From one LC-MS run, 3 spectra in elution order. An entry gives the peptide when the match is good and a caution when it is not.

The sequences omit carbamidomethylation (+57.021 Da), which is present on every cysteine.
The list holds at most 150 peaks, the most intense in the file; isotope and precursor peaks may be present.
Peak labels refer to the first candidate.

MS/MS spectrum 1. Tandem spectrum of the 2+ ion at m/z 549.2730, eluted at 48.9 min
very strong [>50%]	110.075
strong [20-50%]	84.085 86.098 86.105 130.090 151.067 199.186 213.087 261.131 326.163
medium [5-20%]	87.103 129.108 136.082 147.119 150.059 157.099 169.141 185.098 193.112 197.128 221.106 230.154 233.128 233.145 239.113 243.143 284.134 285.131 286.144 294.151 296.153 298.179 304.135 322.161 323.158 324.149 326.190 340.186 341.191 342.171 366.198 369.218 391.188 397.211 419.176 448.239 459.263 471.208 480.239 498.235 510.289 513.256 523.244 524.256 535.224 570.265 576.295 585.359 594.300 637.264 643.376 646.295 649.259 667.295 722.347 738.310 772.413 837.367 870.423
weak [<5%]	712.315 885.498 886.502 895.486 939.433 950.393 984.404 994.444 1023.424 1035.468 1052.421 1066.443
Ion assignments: -
Proposed peptide: unidentified

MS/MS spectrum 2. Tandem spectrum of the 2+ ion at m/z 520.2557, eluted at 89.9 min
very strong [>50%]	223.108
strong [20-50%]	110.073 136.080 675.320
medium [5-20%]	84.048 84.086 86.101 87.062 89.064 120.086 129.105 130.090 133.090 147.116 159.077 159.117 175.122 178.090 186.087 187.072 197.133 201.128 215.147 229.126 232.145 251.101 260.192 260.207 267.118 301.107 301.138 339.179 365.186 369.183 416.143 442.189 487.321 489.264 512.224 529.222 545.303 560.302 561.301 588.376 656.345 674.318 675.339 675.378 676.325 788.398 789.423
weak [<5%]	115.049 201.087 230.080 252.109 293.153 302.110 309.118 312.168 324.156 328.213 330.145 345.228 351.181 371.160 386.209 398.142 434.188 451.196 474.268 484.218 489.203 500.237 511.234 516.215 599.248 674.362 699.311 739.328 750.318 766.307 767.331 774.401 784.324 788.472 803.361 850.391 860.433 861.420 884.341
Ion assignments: -
Proposed peptide: no reliable match

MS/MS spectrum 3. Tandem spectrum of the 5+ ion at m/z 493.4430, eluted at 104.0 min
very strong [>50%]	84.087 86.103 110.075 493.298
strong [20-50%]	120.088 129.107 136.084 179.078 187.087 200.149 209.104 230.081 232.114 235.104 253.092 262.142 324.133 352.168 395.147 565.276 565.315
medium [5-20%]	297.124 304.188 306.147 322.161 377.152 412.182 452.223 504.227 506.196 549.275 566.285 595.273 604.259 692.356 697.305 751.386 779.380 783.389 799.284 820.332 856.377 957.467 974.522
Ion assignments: -
Proposed peptide: unidentified

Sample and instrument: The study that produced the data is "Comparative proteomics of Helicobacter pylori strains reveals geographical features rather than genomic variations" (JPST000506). The study profiles the whole proteomes of 7 Helicobacter pylori strains by LC-MS/MS. It searches the data against a non-redundant tryptic peptide database built from 52 sequenced H. pylori genomes, so that strains without a sequenced genome can also be analysed. Strains are clustered by proteome profile and compared with genome-based clustering, and phosphorylation sites are identified. The sample was digested using trypsin.